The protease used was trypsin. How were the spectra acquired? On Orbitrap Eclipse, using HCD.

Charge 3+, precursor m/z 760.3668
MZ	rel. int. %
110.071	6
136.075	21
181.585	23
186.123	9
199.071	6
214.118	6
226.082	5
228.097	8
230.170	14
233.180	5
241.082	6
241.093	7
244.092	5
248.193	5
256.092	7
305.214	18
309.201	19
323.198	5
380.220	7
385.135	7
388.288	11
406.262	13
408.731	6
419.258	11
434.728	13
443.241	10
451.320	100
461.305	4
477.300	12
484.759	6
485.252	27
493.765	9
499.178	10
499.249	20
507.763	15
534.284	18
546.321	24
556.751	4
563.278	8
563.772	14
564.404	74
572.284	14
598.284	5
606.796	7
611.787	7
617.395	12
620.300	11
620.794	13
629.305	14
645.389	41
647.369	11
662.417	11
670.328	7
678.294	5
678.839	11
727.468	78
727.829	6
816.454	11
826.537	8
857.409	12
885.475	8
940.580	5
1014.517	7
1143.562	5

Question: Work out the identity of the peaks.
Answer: {"451.320": "y1 +K[+304.2071]", "564.404": "y2 +L", "727.468": "y3 +Y", "826.537": "y4 +V", "940.580": "y5 +N", "406.262": "b1 +[+304.2071]-T", "477.300": "b2 +A", "857.409": "b5 +S[+79.9663]VN", "546.321": "b3-H3PO4", "645.389": "b4-H3PO4", "816.454": "b6-H3PO4", "186.123": "int VN-CO", "214.118": "int VN", "226.082": "int EN-H2O", "244.092": "int EN", "136.075": "imm(Y)", "305.214": "tag ion"}

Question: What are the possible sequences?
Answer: [+304.2071]-TAS[+79.9663]VNGS[+79.9663]EENVYLK[+304.2071], firm, 99%

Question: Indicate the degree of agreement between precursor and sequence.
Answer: Calculation gives m/z 760.3666, hence an error of +0.2 ppm.

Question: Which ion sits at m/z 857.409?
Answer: m/z 857.409 is b5: the first 5 residues (TASVN), charge 1+.

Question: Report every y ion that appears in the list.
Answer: y1, y2, y3, y4 and y5.

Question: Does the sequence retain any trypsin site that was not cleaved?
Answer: None present.